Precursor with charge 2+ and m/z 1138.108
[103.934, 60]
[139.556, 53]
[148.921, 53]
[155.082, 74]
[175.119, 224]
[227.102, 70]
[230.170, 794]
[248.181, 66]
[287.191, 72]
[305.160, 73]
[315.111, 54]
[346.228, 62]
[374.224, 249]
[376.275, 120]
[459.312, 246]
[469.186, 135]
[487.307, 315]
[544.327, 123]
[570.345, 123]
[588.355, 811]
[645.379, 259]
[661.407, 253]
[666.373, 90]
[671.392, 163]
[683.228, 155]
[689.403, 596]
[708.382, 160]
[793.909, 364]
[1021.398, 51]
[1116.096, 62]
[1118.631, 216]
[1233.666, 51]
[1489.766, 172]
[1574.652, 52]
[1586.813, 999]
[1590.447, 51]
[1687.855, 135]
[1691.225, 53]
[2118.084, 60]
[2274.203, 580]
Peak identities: y1 = 175.119; y5 = 708.382; y9 = 1118.631; y12 = 1489.766; y13 = 1586.813; y13++ = 793.909; y14 = 1687.855; b1 = 287.191; b2 = 374.224; b3 = 487.307; b4 = 588.355; b5 = 689.403; y2-NH3 = 305.160; b4-H2O = 570.345; b5-H2O = 671.392; a2 = 346.228; a3 = 459.312; a5 = 661.407; internal-PPC(+57.02)N = 469.186; tag ion = 230.170
Top hit: (+229.16)-GSLTTPPC(+57.02)NPTVLWTVFR (prob. 99%)
PTMs: a TMT 6/10/11-plex tag on the N-terminus and carbamidomethylation on C8; Elemental formula: C101[13C]4H164N25[15N]O28S; Explained intensity: 74%; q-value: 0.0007; Protein match: Carbonic anhydrase 12 (CA12, O43570); Protein positions: 223-240; Protein's organism: Homo sapiens; Neutral mass: 2274.201 Da

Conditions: The biological material was derived from Homo sapiens. The sample: material: esophageal biopsy; multiplexed: Barrett's esophagus, paired adjacent normal and non-Barrett's control biopsies. Digestion protease: trypsin. Instrument for these spectra: Q Exactive HF-X. These are deconvoluted peaks, so an ion of higher charge, the precursor included, can appear at its 1+ m/z.